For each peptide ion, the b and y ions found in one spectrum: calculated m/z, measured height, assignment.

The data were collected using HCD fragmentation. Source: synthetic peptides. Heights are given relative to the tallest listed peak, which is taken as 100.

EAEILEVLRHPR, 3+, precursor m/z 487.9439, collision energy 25
m/z 201.087 (3) [b2+] m/z 272.172 (1) [y2+] m/z 283.169 (1) [y4++] m/z 330.130 (1) [b3+] m/z 339.712 (2) [y5++] m/z 389.246 (8) [y6++]
m/z 409.231 (2) [y3+] m/z 453.767 (32) [y7++] m/z 510.309 (100) [y8++] m/z 566.851 (38) [y9++] m/z 631.372 (33) [y10++] m/z 666.891 (5) [y11++]

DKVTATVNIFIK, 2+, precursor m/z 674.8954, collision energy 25
m/z 147.113 (16) [y1+] m/z 244.129 (41) [b2+] m/z 260.197 (8) [y2+] m/z 343.198 (41) [b3+] m/z 407.265 (7) [y3+] m/z 444.245 (12) [b4+]
m/z 515.282 (12) [b5+] m/z 616.330 (6) [b6+] m/z 617.382 (18) [y11++] m/z 634.392 (9) [y5+] m/z 715.398 (2) [b7+] m/z 733.461 (9) [y6+]
m/z 829.441 (3) [b8+] m/z 834.508 (27) [y7+] m/z 905.545 (23) [y8+] m/z 942.525 (5) [b9+] m/z 1006.593 (100) [y9+] m/z 1105.662 (50) [y10+]
m/z 1202.678 (6) [b11+]

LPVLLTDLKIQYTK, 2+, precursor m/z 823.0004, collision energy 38
m/z 147.113 (10) [y1+] m/z 211.144 (61) [b2+] m/z 248.160 (15) [y2+] m/z 310.213 (100) [b3+] m/z 411.224 (12) [y3+] m/z 423.297 (35) [b4+]
m/z 504.790 (1) [y8++] m/z 536.381 (3) [b5+] m/z 539.282 (18) [y4+] m/z 555.314 (4) [y9++] m/z 611.856 (4) [y10++] m/z 652.366 (21) [y5+]
m/z 668.398 (5) [y11++] m/z 752.455 (6) [b7+] m/z 766.458 (5) [y13++] m/z 780.461 (15) [y6+] m/z 865.539 (2) [b8+] m/z 893.545 (15) [y7+]
m/z 993.634 (3) [b9+] m/z 1008.572 (11) [y8+] m/z 1106.718 (2) [b10+] m/z 1109.620 (27) [y9+] m/z 1222.704 (20) [y10+] m/z 1234.777 (2) [b11+]
m/z 1335.788 (13) [y11+] m/z 1434.857 (6) [y12+]

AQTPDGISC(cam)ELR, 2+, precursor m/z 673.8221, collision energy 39
m/z 175.119 (32) [y1+] m/z 200.103 (73) [b2+] m/z 288.203 (30) [y2+] m/z 301.151 (15) [b3+] m/z 417.246 (4) [y3+] m/z 523.750 (6) [y9++]
m/z 577.276 (12) [y4+] m/z 664.308 (54) [y5+] m/z 777.392 (9) [y6+] m/z 834.414 (100) [y7+] m/z 949.441 (47) [y8+] m/z 1046.494 (71) [y9+]
m/z 1147.541 (13) [y10+]

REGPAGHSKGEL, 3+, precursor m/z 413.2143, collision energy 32
m/z 132.102 (34) [y1+] m/z 220.616 (7) [b4++] m/z 256.135 (7) [b5++] m/z 286.151 (5) [b2+] m/z 335.680 (25) [y6++] m/z 343.172 (100) [b3+]
m/z 353.175 (21) [b7++] m/z 364.190 (8) [y7++] m/z 396.691 (13) [b8++] m/z 446.261 (5) [y4+] m/z 460.738 (12) [b9++] m/z 489.249 (35) [b10++]
m/z 511.262 (25) [b5+] m/z 533.293 (29) [y5+] m/z 553.771 (40) [b11++] m/z 568.284 (83) [b6+] m/z 670.352 (8) [y6+] m/z 705.343 (17) [b7+]
m/z 727.373 (7) [y7+] m/z 792.375 (13) [b8+]

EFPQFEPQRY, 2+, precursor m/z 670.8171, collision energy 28
m/z 182.081 (5) [y1+] m/z 277.118 (4) [b2+] m/z 338.182 (2) [y2+] m/z 502.230 (8) [b4+] m/z 532.762 (100) [y8++] m/z 563.294 (27) [y4+]
m/z 606.296 (3) [y9++] m/z 692.336 (12) [y5+] m/z 839.405 (29) [y6+] m/z 967.463 (7) [y7+] m/z 1064.516 (19) [y8+]

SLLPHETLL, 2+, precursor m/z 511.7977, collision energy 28
m/z 132.102 (49) [y1+] m/z 201.123 (85) [b2+] m/z 245.186 (27) [y2+] m/z 314.207 (17) [b3+] m/z 411.740 (18) [y7++] m/z 612.335 (19) [y5+]
m/z 709.388 (100) [y6+] m/z 778.409 (38) [b7+] m/z 822.472 (83) [y7+] m/z 891.493 (37) [b8+]

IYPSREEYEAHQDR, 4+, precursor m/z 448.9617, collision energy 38
m/z 175.119 (68) [y1+] m/z 277.155 (8) [b2+] m/z 278.135 (77) [y4++] m/z 290.146 (21) [y2+] m/z 313.654 (26) [y5++] m/z 418.204 (100) [y3+]
m/z 459.214 (1) [b11+++] m/z 459.707 (3) [y7++] m/z 473.880 (7) [y11+++] m/z 506.231 (35) [y12+++] m/z 524.228 (1) [y8++] m/z 555.263 (78) [y4+]
m/z 584.269 (1) [b9++] m/z 626.300 (58) [y5+] m/z 666.800 (3) [y10++] m/z 710.316 (31) [y11++] m/z 755.343 (18) [y6+] m/z 758.842 (23) [y12++]
m/z 918.406 (7) [y7+] m/z 1047.449 (3) [y8+] m/z 1176.492 (2) [y9+]

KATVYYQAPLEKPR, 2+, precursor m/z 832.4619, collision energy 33
m/z 175.119 (7) [y1+] m/z 200.139 (18) [b2+] m/z 272.172 (17) [y2+] m/z 301.187 (13) [b3+] m/z 400.255 (38) [b4+] m/z 529.309 (3) [y4+]
m/z 551.306 (4) [y9++] m/z 563.319 (15) [b5+] m/z 632.832 (7) [b11++] m/z 682.372 (3) [y11++] m/z 726.382 (10) [b6+] m/z 732.896 (13) [y12++]
m/z 739.446 (61) [y6+] m/z 768.414 (8) [y13++] m/z 810.483 (59) [y7+] m/z 854.441 (8) [b7+] m/z 925.478 (11) [b8+] m/z 938.542 (51) [y8+]
m/z 1101.605 (77) [y9+] m/z 1264.657 (100) [b11+] m/z 1363.737 (21) [y11+] m/z 1464.785 (20) [y12+] m/z 1535.822 (11) [y13+]

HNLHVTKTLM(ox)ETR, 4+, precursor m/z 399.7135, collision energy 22
m/z 175.119 (2) [y1+] m/z 251.630 (62) [b4++] m/z 252.109 (10) [b2+] m/z 276.167 (20) [y2+] m/z 301.164 (16) [b5++] m/z 333.168 (7) [y5++]
m/z 348.870 (10) [b9+++] m/z 365.193 (25) [b3+] m/z 365.534 (11) [y9+++] m/z 405.209 (24) [y3+] m/z 411.220 (11) [y10+++] m/z 415.735 (6) [b7++]
m/z 440.896 (7) [b11+++] m/z 447.739 (17) [y7++] m/z 448.915 (3) [y11+++] m/z 466.259 (15) [b8++] m/z 486.929 (26) [y12+++] m/z 498.263 (100) [y8++]
m/z 502.252 (47) [b4+] m/z 547.797 (82) [y9++] m/z 552.245 (17) [y4+] m/z 616.327 (3) [y10++] m/z 665.329 (7) [y5+] m/z 702.368 (8) [b6+]
m/z 766.376 (15) [y6+]

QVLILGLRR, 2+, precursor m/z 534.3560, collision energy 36
m/z 175.119 (100) [y1+] m/z 228.134 (64) [b2+] m/z 307.708 (6) [y5++] m/z 331.220 (3) [y2+] m/z 341.218 (48) [b3+] m/z 364.250 (12) [y6++]
m/z 420.793 (27) [y7++] m/z 444.304 (3) [y3+] m/z 447.300 (3) [b8++] m/z 454.302 (8) [b4+] m/z 470.327 (16) [y8++] m/z 501.326 (37) [y4+]
m/z 614.410 (57) [y5+] m/z 727.494 (34) [y6+] m/z 840.578 (50) [y7+] m/z 893.593 (18) [b8+] m/z 939.646 (4) [y8+]

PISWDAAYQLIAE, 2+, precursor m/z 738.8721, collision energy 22
m/z 148.060 (26) [y1+] m/z 211.144 (4) [b2+] m/z 219.098 (96) [y2+] m/z 298.176 (2) [b3+] m/z 332.182 (23) [y3+] m/z 445.266 (11) [y4+]
m/z 599.282 (5) [b5+] m/z 670.320 (9) [b6+] m/z 736.388 (9) [y6+] m/z 741.357 (21) [b7+] m/z 904.420 (11) [b8+] m/z 1032.479 (60) [b9+]
m/z 1145.563 (100) [b10+] m/z 1258.647 (35) [b11+] m/z 1329.684 (4) [b12+]